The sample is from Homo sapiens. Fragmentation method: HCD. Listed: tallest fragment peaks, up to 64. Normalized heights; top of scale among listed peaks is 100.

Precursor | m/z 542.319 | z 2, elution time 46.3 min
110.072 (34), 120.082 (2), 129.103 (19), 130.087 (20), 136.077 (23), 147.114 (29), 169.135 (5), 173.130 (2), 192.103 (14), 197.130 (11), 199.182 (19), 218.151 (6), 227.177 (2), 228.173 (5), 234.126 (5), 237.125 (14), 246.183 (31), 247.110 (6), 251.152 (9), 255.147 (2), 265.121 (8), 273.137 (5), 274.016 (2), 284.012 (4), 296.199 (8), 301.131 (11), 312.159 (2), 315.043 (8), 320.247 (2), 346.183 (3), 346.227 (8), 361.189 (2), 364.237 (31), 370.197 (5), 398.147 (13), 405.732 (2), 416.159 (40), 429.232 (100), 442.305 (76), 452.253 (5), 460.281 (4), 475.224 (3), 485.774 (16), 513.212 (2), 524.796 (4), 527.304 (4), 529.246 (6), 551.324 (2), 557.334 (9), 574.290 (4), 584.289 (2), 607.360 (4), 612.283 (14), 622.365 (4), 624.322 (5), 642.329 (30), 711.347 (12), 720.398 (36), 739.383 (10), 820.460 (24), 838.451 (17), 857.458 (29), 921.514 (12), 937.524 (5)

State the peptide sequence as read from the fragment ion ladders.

The precursor has m/z 542.319 and charge 2+, which gives a neutral mass of 1082.623 Da.

y series from the C-terminal end, starting value H2O + H+ (19.018):
y1 147.114: +128.096 = K
y2 246.183: +99.069 = V
y4 442.305: +196.122 = possibly P + V
y5 557.334: +115.029 = D
y6 720.398: +163.064 = Y
y7 857.458: +137.060 = H
Last y -> MH+ (whole peptide): 226.17 = a mass that would fit L/I + L/I

b series from the N-terminal end, starting value H+ (1.007):
b2 227.177: +226.170 = a mass that would fit L/I + L/I
b3 364.237: +137.060 = H
b4 527.304: +163.067 = Y
b5 642.329: +115.025 = D
b6 739.383: +97.054 = P
b7 838.451: +99.068 = V
b8 937.524: +99.073 = V
MH+ minus water minus the last b ion: 128.10 = K

Putting the steps together: <gap 226.170>HYDPVVK. This is not a full sequence.

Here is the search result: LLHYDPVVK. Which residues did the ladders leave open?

- LL: calculated 226.168, observed 226.170
Total: 1082.612 Da calculated, 1082.623 Da from the precursor.

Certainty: confident, 99%
Explained peaks:
147.11: y1 +K
246.18: y2 +V
442.31: y4 +PV
557.33: y5 +D
720.40: y6 +Y
857.46: y7 +H
429.23: y7^2+
485.77: y8^2+ +L
227.18: b2 +LL
364.24: b3 +H
527.30: b4 +Y
642.33: b5 +D
739.38: b6 +P
370.20: b6^2+
838.45: b7 +V
937.52: b8 +V
129.10: y1-H2O
130.09: y1-NH3
228.17: y2-H2O
346.23: b3-H2O
255.15: b4-H2O^2+
624.32: b5-H2O
361.19: b6-H2O^2+
199.18: a2
169.14: internal PV-CO
197.13: internal PV
251.15: internal LH
273.14: internal HY-CO
296.20: internal PVV
301.13: internal HY
312.16: internal DPV
416.16: internal HYD
475.22: internal YDPV
513.21: internal HYDP
529.25: internal LHYD
110.07: immonium H
136.08: immonium Y